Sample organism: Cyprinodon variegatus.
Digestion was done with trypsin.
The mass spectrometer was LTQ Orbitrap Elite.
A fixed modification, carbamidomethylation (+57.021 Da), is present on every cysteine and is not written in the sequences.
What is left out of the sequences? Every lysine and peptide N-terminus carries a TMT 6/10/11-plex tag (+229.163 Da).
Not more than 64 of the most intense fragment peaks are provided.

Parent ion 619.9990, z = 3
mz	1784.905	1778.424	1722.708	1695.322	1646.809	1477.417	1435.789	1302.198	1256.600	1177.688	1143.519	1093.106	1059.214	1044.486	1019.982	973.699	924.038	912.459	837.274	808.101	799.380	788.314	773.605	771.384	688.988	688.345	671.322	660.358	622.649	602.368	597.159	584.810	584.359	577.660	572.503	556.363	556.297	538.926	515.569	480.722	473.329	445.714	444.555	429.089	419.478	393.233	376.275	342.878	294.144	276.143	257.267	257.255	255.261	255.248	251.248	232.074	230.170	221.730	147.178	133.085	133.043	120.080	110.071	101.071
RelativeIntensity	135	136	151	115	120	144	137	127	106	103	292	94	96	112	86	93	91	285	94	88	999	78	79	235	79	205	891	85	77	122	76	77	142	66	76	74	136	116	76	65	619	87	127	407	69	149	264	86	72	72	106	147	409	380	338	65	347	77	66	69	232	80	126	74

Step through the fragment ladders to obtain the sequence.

Precursor at m/z 619.9990 and 3+, hence neutral mass 1856.975 Da.

We read the y series from the C-terminus, starting from water plus a proton (19.018):
y1 376.275: +357.257 = K(+229.16)
y2 473.329: +97.054 = P
y3 602.368: +129.039 = E
Last y ion to MH+: 1255.61 = a gap, not read here

Beginning at a proton (1.007), read the b ions from the N-terminus:
b1 393.233: +392.226 = Y with the terminal +229.16
b2 556.297: +163.064 = Y
b3 671.322: +115.025 = D
b4 799.380: +128.058 = Q
b5 912.459: +113.079 = L/I
b7 1143.519: +231.060 = maybe A + C(+57.02); order not shown
b8 1256.600: +113.081 = L/I
Delta (MH+ - H2O - last b): 583.37 = a gap, not read here

From these steps alone: YYDQL[231.060 Da]LEPK. Leu and Ile weigh the same, so both are written L.

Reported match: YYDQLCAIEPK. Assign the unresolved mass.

The gap of 231.060 is C[+57.0215]A, calculated 231.068.
Its calculated mass is 1856.975 Da, and the precursor gives 1856.975.

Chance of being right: 0.99
Matched peaks: 799.380 [b4], 671.322 [b3], 473.329 [y2], 230.170 [intact tag], 1143.519 [b7], 912.459 [b5], 376.275 [y1], 771.384 [a4], 133.043 [imm C(cam)], 393.233 [b1], 584.359 [y3-H2O], 556.297 [b2], 602.368 [y3], 1256.600 [b8], 101.071 [imm Q]